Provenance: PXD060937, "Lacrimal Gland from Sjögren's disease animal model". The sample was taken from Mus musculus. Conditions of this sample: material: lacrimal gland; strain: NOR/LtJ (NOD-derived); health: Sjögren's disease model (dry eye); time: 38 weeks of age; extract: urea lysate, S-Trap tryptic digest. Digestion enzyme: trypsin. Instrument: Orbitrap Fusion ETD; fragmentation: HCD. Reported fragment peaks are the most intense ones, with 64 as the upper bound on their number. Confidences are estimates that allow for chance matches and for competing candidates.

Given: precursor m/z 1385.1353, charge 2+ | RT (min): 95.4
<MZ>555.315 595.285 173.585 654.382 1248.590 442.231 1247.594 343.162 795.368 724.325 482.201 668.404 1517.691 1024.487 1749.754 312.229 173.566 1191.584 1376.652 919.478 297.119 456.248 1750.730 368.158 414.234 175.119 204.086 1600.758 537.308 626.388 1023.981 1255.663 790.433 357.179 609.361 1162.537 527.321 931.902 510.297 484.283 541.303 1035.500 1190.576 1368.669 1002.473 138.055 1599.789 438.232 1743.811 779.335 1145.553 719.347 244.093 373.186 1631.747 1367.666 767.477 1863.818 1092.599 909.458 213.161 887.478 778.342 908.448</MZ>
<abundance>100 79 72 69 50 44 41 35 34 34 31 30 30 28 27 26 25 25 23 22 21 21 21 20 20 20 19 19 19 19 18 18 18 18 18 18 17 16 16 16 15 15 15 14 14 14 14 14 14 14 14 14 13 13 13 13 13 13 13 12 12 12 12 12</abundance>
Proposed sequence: [-17.0265]-QGQANLEALLC[+45.9877]GGTHGPC[+45.9877]SQEILAQR (prob. 0.90)
Modifications: cyclisation to pyroglutamate on the N-terminus, methylthio (MMTS) blocking on C11 and methylthio (MMTS) blocking on C18
Formula: C113H185N35O38S4
Error: +2.1 ppm
Matched intensity: 26%
Bond coverage: 10 of 25
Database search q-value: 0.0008
From protein: Marginal zone B- and B1-cell-specific protein (Mzb1, Q9D8I1)
Position in protein: 160-185
Residues whose order the peaks leave open: Q1-Q3, L10-H15, P17-Q25
Assignments: 595.285 (b6) | 1248.590 (y11 iso1) | 1247.594 (y11) | 795.368 (b8) | 724.325 (b7) | 482.201 (b5) | 297.119 (b3) | 368.158 (b4) | 175.119 (y1) | 357.179 (internal NLE) | 1190.576 (y10) | 909.458 (b9 iso1) | 778.342 (b8-NH3) | 908.448 (b9)
Probably co-isolated: AGDVVLVIPFQNPEEQDEGWLMGVK (2+, m/z 1385.69): 244.093 (b3) | 343.162 (b4) | 442.231 (b5) | 555.315 (b6) | 654.382 (b7) | 790.433 (y7) | 919.478 (y8) | 1517.691 (y13) | 1631.747 (y14)